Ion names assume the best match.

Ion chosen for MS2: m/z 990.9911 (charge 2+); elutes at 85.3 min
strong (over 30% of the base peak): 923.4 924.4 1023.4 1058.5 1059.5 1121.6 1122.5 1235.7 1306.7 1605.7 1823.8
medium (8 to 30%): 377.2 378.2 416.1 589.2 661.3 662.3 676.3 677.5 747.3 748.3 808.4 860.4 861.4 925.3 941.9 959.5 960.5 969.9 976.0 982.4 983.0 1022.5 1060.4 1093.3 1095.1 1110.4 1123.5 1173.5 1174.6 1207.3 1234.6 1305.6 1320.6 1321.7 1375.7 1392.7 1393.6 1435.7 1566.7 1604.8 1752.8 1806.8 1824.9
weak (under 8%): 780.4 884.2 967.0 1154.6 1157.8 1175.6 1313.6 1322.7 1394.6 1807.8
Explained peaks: y3 at 377.2, y5 at 589.2, y6 at 676.3, y7 at 747.3, y8 at 860.4, y9 at 959.5, y10 at 1058.5, y11 at 1173.5, y12 at 1320.6, b2 at 416.1, b4 at 661.3, b5 at 808.4, b6 at 923.4, b7 at 1022.5, b8 at 1121.6, b9 at 1234.6, b10 at 1305.6, b11 at 1392.7, b13 at 1604.8, b15 at 1806.8, b11-NH3 at 1375.7, a5 at 780.4, y3 13C at 378.2, y9 13C at 960.5, b15 13C at 1807.8
Matches:
#1 (+229.16)-GEMNFDVVIASPDAMR: 0.99
PTMs: a TMT 6/10/11-plex tag on the N-terminus
Molecular formula: C82[13C]4H138N21[15N]O27S2
Error: +1.4 ppm
Intensity explained: 39%
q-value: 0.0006
Taxon: Escherichia coli
Precursor neutral mass: 1979.968 Da
Order taken from the database: G1-E2, M3-N4, P12-D13, A14-M15

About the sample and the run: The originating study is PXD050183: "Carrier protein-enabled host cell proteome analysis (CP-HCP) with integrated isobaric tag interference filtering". The sample was sourced from Escherichia coli. Digestion: trypsin. How were the spectra acquired? On Orbitrap Fusion, using CID. Fragment masses are of low resolution, good to about 0.5 m/z.